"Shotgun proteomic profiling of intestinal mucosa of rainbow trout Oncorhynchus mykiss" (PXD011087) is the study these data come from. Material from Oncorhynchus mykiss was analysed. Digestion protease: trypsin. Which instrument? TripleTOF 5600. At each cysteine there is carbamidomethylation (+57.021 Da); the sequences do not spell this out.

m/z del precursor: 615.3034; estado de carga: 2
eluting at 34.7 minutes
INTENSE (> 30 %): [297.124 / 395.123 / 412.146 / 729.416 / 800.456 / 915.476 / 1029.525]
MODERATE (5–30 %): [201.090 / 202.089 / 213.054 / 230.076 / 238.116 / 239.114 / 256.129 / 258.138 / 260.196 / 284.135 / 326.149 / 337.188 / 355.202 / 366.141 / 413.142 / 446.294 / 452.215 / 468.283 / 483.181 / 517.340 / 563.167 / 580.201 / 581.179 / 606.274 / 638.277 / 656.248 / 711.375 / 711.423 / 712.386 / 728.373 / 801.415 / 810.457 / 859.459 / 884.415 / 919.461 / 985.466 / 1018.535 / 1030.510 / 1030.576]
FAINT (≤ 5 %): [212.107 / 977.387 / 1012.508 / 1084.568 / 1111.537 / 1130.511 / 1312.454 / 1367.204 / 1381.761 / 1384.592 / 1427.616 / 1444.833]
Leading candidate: EANDADPASVIK - confident
Molecular formula: C51H84N14O21; Precursor error: -1.1 ppm; Intensity explained: 55%; Bond coverage: 7 of 11; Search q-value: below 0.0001; Neutral mass: 1228.592 Da
Fragment ions:
ion	m/z
y7	729.416
y8	800.456
b4-H2O	412.146
y9	915.476
y10	1029.525
b3-H2O	297.124
internal-ND	230.076
y2	260.196
b5-H2O	483.181
y4	446.294
b2	201.090
internal-PASVI	468.283
internal-PAS	256.129
y5	517.340
y7-NH3	712.386
y10-NH3	1012.508